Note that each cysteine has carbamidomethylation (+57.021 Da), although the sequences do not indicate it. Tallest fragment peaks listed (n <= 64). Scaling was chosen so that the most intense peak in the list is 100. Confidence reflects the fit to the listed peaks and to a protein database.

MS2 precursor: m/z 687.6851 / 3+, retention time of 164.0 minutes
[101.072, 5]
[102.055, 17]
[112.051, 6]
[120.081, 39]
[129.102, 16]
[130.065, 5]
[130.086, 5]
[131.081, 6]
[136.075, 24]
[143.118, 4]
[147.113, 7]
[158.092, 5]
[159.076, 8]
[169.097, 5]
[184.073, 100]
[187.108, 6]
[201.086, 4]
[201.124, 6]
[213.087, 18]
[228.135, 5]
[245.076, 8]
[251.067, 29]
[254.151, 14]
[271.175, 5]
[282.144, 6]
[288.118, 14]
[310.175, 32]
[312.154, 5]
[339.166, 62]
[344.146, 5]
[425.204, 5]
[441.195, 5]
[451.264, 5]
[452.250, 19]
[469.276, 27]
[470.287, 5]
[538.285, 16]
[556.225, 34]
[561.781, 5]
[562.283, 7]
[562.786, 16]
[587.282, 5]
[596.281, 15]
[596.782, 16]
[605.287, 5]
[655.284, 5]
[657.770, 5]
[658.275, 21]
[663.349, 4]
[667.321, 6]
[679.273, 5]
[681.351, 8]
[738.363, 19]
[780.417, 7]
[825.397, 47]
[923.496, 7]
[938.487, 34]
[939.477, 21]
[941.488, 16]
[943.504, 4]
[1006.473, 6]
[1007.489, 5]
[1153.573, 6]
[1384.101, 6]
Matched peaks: none made
Proposed sequence: unknown

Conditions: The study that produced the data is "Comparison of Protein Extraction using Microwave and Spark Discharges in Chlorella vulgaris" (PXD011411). Taxon: Chlorella vulgaris. Cleaved with trypsin. The instrument in this experiment was Q Exactive; ions were fragmented by HCD.